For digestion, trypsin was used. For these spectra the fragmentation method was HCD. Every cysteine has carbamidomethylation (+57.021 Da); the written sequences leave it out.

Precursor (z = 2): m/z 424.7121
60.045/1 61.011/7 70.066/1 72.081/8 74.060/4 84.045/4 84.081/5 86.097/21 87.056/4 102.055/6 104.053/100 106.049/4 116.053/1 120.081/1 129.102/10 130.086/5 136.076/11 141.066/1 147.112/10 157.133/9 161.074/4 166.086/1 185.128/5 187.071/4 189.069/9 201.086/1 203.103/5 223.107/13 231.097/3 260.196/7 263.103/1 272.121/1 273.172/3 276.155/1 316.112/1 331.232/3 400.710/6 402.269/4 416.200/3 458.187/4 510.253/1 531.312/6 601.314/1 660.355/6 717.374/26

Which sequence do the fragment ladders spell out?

The precursor appears at m/z 424.7121 with charge 2+; its neutral mass is 847.410 Da.

The y ions, taken from the C-terminus, build up from water plus a proton (19.018):
y1 147.112: +128.094 = K
y2 260.196: +113.084 = L/I
y3 331.232: +71.036 = A
y4 402.269: +71.037 = A
y5 531.312: +129.043 = E
y6 660.355: +129.043 = E
y7 717.374: +57.019 = G
From the last y ion up to MH+: 131.04 = M

Match: MGEEAALK, calculated mass 847.411 Da. Telling L from I takes more than these masses.

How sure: 0.99
Matched peaks: 104.053 -> immonium M, 717.374 -> y7, 86.097 -> immonium L/I, 147.112 -> y1, 129.102 -> y1-H2O, 189.069 -> b2, 157.133 -> internal AL-CO, 260.196 -> y2, 531.312 -> y5, 102.055 -> immonium E, 660.355 -> y6, 130.086 -> y1-NH3, 84.081 -> immonium K-NH3, 185.128 -> internal AL, 402.269 -> y4, 161.074 -> a2, 187.071 -> internal GE, 84.045 -> immonium E-H2O, 331.232 -> y3, 416.200 -> prec-NH3 2+, 201.086 -> internal EA, 272.121 -> internal EAA, 316.112 -> internal GEE